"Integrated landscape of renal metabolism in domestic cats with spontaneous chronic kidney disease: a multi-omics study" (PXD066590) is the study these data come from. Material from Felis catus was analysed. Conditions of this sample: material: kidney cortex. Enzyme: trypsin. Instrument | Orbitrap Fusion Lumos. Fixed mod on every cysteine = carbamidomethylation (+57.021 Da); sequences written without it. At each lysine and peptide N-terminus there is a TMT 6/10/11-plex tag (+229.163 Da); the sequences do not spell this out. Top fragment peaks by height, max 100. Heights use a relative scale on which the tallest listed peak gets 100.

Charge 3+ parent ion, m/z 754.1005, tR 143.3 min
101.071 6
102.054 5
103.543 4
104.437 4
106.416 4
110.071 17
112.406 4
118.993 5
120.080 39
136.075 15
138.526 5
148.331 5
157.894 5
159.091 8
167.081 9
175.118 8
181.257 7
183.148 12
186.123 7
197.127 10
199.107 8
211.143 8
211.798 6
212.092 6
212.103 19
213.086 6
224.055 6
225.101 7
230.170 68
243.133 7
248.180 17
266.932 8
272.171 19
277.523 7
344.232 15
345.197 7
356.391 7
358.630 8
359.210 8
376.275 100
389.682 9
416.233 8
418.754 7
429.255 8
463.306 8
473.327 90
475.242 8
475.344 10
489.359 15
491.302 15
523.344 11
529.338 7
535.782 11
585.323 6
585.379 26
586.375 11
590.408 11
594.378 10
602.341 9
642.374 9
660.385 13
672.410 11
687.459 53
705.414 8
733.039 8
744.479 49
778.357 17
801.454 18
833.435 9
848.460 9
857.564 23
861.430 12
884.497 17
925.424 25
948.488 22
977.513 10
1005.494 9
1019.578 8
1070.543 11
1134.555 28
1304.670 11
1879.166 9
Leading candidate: EIISEM(+15.99)GELGVLGPTIK (0.99)
Mods: oxidation on M6
Molecular formula: C95[13C]8H176N20[15N]2O31S
Monoisotopic mass: 2259.2802 Da
Error: -0.2 ppm
Explained intensity: 40%
Backbone bonds with an ion: 12 of 16
Protein: Glutaryl-CoA dehydrogenase, mitochondrial (GCDH, A0ABI8ARR6)
Position in protein: 95-111
Species: Felis catus
Precursor neutral mass: 2259.280 Da
Annotation:
376.28,y1
230.17,tag ion
687.46,y4
744.48,y5
1134.56,b8
585.38,b3
857.56,y6
948.49,b6
801.45,b5
884.50,b6-CH4SO
489.36,y2
344.23,y4++
590.41,y3
672.41,b4
359.21,b1
102.05,Imm-E